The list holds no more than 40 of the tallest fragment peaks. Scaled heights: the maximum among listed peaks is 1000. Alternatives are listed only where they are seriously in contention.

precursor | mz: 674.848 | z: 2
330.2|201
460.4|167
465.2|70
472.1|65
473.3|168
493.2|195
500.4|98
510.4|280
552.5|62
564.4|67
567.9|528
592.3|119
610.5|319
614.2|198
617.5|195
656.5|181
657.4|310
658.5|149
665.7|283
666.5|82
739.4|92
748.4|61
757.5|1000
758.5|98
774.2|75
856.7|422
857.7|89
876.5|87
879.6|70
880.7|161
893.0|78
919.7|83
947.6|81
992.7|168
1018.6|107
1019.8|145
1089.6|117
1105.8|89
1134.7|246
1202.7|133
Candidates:
#1 DVDYVFHAAALK - 99%
Modifications: none
Elemental formula: C63H93N15O18
Intensity explained: 67%
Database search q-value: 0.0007
Protein's organism: Staphylococcus aureus
Order taken from the database: none
Explained peaks: {"757.5": "y7", "567.9": "y10++", "856.7": "y8", "610.5": "y6", "510.4": "y9++", "1134.7": "y10", "330.2": "b3", "617.5": "y11++", "493.2": "b4", "473.3": "y5", "1019.8": "y9", "1202.7": "b11", "592.3": "b5", "1089.6": "b10", "1018.6": "b9", "758.5": "y7 M+1", "739.4": "b6", "857.7": "y8 M+1", "876.5": "b7", "947.6": "b8", "465.2": "a4", "564.4": "a5"}

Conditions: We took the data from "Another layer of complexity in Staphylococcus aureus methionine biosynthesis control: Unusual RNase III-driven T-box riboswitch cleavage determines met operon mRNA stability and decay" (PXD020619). Source species: Staphylococcus aureus subsp. aureus str. Newman. Experimental condition: strain: Newman; material: cells; medium: chemically defined medium without methionine; treatment: methionine addition after methionine deprivation; dose: 10 mM methionine. Proteins were subjected to digestion with trypsin. MS2 resolution: low (0.5 m/z tolerance).